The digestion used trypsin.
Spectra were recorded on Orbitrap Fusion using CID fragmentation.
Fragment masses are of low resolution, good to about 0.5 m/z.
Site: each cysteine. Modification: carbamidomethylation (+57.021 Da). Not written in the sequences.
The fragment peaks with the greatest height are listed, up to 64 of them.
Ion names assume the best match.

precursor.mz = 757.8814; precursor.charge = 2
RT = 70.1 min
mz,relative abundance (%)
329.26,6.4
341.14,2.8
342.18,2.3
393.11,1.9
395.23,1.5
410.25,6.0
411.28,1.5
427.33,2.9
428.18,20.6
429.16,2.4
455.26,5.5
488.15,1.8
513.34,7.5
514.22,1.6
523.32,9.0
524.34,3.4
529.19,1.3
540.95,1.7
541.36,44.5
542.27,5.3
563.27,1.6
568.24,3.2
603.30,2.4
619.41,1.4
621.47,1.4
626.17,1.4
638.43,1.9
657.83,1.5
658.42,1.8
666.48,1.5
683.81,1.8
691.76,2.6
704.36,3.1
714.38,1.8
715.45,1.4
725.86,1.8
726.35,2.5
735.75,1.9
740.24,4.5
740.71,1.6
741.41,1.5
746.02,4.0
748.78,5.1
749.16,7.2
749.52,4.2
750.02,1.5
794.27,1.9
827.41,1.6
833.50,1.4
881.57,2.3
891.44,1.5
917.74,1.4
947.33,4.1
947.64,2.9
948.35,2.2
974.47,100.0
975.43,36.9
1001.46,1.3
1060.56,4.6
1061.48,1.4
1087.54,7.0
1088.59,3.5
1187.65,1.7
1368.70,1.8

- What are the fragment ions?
  329.26 -> b3, 410.25 -> b4-H2O, 428.18 -> b4, 429.16 -> b4 iso1, 513.34 -> a5, 523.32 -> b5-H2O, 541.36 -> b5, 542.27 -> b5 iso1, 881.57 -> b9, 974.47 -> y9, 975.43 -> y9 iso1, 1087.54 -> y10, 1088.59 -> y10 iso1

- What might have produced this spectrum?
  SLQVIPGGEAEQMR, 0.99

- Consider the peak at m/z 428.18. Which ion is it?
  The peak at m/z 428.18 is assigned to b4, which represents the first 4 residues (SLQV), charge 1+.

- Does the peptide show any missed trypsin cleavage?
  No missed sites.